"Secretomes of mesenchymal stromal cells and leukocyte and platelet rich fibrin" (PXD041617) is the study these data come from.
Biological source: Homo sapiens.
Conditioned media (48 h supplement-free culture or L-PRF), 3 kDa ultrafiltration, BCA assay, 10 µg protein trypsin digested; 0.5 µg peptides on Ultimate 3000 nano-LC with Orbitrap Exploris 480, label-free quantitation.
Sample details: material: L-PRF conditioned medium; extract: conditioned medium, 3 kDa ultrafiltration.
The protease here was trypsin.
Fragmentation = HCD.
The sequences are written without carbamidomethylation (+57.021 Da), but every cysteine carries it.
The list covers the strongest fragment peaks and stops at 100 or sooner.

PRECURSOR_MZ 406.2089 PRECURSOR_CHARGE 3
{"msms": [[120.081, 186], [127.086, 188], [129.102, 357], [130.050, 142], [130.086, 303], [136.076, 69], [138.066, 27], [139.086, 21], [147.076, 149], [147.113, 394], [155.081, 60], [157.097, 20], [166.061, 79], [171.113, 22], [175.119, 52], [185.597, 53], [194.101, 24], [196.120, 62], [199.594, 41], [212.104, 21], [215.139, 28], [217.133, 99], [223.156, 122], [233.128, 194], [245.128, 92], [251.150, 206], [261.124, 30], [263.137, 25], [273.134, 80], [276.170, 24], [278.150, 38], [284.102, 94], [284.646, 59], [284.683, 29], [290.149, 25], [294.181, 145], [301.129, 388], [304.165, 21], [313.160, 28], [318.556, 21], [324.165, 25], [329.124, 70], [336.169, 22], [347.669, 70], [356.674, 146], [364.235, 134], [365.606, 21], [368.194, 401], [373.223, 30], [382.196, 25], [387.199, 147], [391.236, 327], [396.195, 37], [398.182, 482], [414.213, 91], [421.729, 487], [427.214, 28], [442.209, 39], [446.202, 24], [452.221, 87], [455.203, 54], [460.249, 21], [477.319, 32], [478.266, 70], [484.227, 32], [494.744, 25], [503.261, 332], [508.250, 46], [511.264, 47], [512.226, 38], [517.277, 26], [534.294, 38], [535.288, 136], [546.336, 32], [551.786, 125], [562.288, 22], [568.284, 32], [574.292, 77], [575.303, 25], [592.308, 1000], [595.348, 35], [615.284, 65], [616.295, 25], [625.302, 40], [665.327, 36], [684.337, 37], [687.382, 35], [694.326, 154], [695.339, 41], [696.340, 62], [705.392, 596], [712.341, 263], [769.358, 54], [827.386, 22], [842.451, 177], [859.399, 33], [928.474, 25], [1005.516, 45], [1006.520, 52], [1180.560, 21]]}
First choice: GGPYHIGGSPFK
Estimated probability: 0.99
Modified residues: none | Chemical formula: C57H81N15O15 | Calculated mass: 1215.6037 Da | Mass error: +1.0 ppm | Share of listed intensity explained: 74% | Backbone bonds with an ion: 11 of 11 | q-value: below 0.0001 | Source protein: Filamin-A (FLNA, P21333) | Residues: 2502-2513 | Protein's organism: Homo sapiens | Order taken from the database: none
Marked peaks:
- immonium F, 120.081
- internal GP-CO, 127.086
- y1-H2O+, 129.102
- y1-NH3+, 130.086
- immonium Y, 136.076
- y1+, 147.113
- internal GP, 155.081
- internal IG, 171.113
- y3++, 196.120
- b3+, 212.104
- internal PF-CO, 217.133
- internal HI-CO, 223.156
- internal PY-CO, 233.128
- internal PF, 245.128
- internal HI, 251.150
- internal PY, 261.124
- internal YH-CO, 273.134
- y2-H2O+, 276.170
- y2+, 294.181
- internal YH, 301.129
- b6++, 313.160
- y10+++, 368.194
- y3-H2O+, 373.223
- y11+++, 387.199
- y3+, 391.236
- internal PYH, 398.182
- internal YHI, 414.213
- y8++, 421.729
- internal GPYH, 455.203
- y4-H2O+, 460.249
- y4+, 478.266
- a5+, 484.227
- y9-NH3++, 494.744
- y9++, 503.261
- internal PYHI, 511.264
- b5+, 512.226
- y5-H2O+, 517.277
- y5+, 535.288
- y10++, 551.786
- internal PYHIG, 568.284
- y6-H2O+, 574.292
- y6+, 592.308
- b6+, 625.302
- y7-H2O+, 687.382
- y7+, 705.392
- y8+, 842.451
- y9+, 1005.516
- y9+ 13C, 1006.520